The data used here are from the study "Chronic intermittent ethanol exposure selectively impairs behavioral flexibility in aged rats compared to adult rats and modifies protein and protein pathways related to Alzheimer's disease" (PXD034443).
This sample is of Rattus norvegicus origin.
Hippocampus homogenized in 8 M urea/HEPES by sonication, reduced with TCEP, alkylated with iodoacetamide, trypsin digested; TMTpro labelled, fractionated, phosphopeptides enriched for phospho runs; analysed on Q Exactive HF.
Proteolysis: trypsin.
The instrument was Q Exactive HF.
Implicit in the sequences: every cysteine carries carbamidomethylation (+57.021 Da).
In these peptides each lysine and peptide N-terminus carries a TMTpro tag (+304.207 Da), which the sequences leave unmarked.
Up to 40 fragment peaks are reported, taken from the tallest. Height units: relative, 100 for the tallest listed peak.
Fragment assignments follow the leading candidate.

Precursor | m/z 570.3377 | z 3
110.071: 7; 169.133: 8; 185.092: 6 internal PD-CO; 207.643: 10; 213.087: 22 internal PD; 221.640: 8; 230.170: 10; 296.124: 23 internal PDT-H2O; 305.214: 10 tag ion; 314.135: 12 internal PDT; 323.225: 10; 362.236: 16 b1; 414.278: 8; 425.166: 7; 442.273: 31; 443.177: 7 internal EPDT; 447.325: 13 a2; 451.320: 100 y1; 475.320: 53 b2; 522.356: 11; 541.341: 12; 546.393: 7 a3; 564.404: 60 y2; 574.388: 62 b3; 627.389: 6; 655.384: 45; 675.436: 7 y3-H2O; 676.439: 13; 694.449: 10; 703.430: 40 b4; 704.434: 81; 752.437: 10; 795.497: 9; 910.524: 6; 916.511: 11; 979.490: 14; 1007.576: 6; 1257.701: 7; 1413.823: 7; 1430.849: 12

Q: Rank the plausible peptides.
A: GIVEPDTEIK (almost certain)

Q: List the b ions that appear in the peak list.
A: b1, b2, b3 and b4.

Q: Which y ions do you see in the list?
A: y1 and y2.

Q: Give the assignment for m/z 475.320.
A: The signal at m/z 475.320 corresponds to b2, namely the first 2 residues (GI), charge 1+.